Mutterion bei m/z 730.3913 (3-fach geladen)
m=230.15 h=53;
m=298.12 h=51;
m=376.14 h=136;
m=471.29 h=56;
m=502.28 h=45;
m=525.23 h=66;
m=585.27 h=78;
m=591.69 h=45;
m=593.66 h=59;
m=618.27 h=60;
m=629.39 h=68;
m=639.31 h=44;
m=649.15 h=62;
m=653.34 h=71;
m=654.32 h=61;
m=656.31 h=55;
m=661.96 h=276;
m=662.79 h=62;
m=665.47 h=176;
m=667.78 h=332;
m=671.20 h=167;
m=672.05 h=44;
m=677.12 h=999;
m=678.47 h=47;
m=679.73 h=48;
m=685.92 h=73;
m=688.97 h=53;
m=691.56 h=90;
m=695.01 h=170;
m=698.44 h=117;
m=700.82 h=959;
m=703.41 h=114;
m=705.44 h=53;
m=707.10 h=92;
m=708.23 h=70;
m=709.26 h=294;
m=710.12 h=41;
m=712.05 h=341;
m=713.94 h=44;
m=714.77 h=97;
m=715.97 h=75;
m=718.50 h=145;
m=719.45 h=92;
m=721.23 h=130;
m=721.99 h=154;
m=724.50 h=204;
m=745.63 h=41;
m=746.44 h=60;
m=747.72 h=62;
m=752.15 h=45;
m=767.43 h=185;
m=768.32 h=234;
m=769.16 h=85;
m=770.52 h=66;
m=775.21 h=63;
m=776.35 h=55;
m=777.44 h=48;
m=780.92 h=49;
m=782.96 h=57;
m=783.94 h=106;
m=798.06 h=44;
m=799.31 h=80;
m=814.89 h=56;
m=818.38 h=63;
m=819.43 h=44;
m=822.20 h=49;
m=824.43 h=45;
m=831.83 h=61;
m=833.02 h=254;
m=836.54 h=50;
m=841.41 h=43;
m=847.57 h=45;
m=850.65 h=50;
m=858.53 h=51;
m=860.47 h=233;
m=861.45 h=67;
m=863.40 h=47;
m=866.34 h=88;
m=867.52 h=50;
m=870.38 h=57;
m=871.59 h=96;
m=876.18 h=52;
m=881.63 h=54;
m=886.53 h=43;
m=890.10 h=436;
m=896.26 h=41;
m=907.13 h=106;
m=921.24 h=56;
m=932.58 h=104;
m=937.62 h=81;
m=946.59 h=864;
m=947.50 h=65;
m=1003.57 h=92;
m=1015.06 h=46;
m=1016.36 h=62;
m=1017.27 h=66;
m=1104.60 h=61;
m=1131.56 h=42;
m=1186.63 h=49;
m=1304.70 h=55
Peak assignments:
298.12 y3+ +HAA
525.23 y5+ +NL
767.43 y7+ +IE
866.34 y8+ +V
1003.57 y9+ +H
502.28 y9++
1104.60 y10+ +T
665.47 y12++ +PQ
471.29 b3+ +(tmt)-AVA
618.27 b4+ +F
746.44 b5+ +Q
860.47 b6+ +N
1186.63 b9+ +PQT
712.05 b11++ +HV
768.32 b12++ +I
833.02 b13++ +E
890.10 b14++ +N
946.59 b15++ +L
1015.06 b16++ +H
677.12 b16+++
700.82 b17+++ +A
937.62 b15-H2O++
718.50 a5+
724.50 precursor-H2O+++
861.45 b6+ iso1
867.52 y8+ iso1
Rank 1: (tmt)-AVAFQNPQTHVIENLHAA
Certainty: secure
Calculated mass: 2188.1592 Da
Error: -3.2 ppm
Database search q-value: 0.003
Species: Homo sapiens
Residues whose order the peaks leave open: A1-A3, P7-Q8

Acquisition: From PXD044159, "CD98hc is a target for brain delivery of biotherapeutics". organism=Homo sapiens. Cleavage enzyme: trypsin. Acquired on Orbitrap Fusion with CID. Expect fragment mass errors of up to 0.5 m/z.